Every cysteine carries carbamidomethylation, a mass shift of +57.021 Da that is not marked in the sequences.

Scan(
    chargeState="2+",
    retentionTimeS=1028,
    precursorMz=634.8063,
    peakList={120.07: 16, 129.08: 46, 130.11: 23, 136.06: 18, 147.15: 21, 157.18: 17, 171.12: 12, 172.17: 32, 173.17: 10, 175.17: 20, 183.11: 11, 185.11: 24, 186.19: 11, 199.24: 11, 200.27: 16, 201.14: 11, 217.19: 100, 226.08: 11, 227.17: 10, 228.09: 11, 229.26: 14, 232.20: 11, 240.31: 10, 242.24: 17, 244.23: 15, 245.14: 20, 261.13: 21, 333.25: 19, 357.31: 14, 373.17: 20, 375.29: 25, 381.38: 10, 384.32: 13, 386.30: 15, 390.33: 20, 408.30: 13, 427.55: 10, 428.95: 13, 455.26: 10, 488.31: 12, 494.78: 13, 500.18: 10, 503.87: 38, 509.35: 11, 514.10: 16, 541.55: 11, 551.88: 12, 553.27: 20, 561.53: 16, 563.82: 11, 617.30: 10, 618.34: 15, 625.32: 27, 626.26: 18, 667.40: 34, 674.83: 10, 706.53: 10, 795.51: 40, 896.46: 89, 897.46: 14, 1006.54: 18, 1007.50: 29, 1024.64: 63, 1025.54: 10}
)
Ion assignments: 175.17 -> y1 +R, 232.20 -> y2 +G, 333.25 -> y3 +T, 390.33 -> y4 +G, 553.27 -> y5 +Y, 667.40 -> y6 +N, 795.51 -> y7 +Q, 896.46 -> y8 +T, 1024.64 -> y9 +Q, 245.14 -> b2 +MI, 373.17 -> b3 +Q, 157.18 -> y1-18, 1006.54 -> y9-18, 1007.50 -> y9-17, 503.87 -> y9-18(2+), 217.19 -> a2, 136.06 -> imm Y, 897.46 -> y8 iso1, 1025.54 -> y9 iso1
Hits:
1. MIQTQNYGTGR - high
PTMs: none | Monoisotopic mass: 1267.5979 Da | Protein: Small ribosomal subunit protein uS9 (rpsI, P57470) | Location: 1-11 | Stretches of unproven order: M1-I2

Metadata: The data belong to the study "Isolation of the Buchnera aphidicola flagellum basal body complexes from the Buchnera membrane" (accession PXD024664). The sample originates from Buchnera aphidicola str. APS (Acyrthosiphon pisum). The sample: strain: APS (symbiont of Acyrthosiphon pisum); material: Buchnera cells isolated from pea aphids; host: Acyrthosiphon pisum line LSR1, 4th instar. The proteins were cleaved with trypsin. For these measurements the instrument was Orbitrap Fusion. Fragment tolerance: 0.5 m/z.